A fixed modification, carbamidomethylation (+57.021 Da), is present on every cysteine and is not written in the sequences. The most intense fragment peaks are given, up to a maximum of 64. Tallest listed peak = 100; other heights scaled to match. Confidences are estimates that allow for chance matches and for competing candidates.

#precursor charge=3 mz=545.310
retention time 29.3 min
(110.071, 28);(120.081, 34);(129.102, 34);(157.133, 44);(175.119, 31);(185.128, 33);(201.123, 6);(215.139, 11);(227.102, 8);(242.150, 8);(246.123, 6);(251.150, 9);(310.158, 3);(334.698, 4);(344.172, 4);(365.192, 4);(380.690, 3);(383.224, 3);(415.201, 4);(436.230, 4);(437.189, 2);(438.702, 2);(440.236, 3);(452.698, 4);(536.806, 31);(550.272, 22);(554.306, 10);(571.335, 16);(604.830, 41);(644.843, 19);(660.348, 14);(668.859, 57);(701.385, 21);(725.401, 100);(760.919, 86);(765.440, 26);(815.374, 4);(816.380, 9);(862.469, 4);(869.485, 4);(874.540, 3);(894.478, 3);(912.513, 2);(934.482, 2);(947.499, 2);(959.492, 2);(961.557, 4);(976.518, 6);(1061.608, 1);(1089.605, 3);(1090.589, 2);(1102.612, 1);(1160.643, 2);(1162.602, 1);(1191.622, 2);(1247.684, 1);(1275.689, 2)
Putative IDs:
1) LALQTGREPPPIWR [confident, 99%]
Modifications: none | Molecular formula: C75H120N22O19 | Monoisotopic mass: 1632.9100 Da | Bond coverage: 11 of 13 | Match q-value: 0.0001 | Protein's organism: Homo sapiens | Neutral mass: 1632.908 Da | Order not shown by the fragments: G6-R7, I12-W13
Peak identities: a2 at 157.133; y1 at 175.119; b2 at 185.128; int EP at 227.102; int LQ at 242.150; y5^2 at 334.698; y2-NH3 at 344.172; y6^2 at 383.224; y9^2 at 554.306; y4 at 571.335; y10^2 at 604.830; y11-NH3^2 at 660.348; y11^2 at 668.859; y12^2 at 725.401; y13^2 at 760.919; y6 at 765.440; b8 at 869.485; y7 at 894.478; b11 at 1160.643; y10-NH3 at 1191.622

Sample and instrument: The sample originates from Homo sapiens. The protease used was trypsin. Fragmentation mode: HCD.